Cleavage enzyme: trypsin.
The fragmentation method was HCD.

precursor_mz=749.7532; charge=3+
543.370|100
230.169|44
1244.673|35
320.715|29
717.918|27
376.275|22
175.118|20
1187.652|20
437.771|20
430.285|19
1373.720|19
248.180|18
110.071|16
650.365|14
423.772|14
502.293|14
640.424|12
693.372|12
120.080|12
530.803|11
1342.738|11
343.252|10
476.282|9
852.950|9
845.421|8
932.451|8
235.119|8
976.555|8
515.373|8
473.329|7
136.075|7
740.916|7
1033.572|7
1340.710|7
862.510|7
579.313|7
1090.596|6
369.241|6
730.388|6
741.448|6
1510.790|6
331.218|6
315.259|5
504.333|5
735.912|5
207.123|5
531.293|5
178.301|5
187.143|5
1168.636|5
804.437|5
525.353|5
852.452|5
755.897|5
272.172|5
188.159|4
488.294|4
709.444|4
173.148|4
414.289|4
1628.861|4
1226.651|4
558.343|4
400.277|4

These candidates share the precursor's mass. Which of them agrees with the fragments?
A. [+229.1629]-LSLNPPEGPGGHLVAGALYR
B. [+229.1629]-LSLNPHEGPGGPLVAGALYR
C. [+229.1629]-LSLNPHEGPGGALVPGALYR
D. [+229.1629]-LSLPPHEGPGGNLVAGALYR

D, [+229.1629]-LSLPPHEGPGGNLVAGALYR. Matching the b and y ions to the spectrum gives 8 for A, 8 for B, 5 for C and 20 for D.

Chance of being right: 99%
Peak annotations: imm(H) (110.071) | imm(Y) (136.075) | y(1) (175.118) | internal-PH-CO (207.123) | tag ion (230.169) | internal-PH (235.119) | a(1) (315.259) | b(1) (343.252) | b(2) (430.285) | b(6)^2+ (437.771) | b(7)^2+ (502.293) | a(3) (515.373) | b(3)-H2O (525.353) | b(8)^2+ (530.803) | b(3) (543.370) | b(4) (640.424) | y(6) (650.365) | b(12)^2+ (693.372) | b(13)-H2O^2+ (740.916) | y(15)^2+ (755.897) | y(17)^2+ (852.950) | y(8) (862.510) | y(9) (976.555) | y(10) (1033.572) | y(11) (1090.596) | y(12) (1187.652) | y(13) (1244.673) | y(14) (1373.720) | y(15) (1510.790)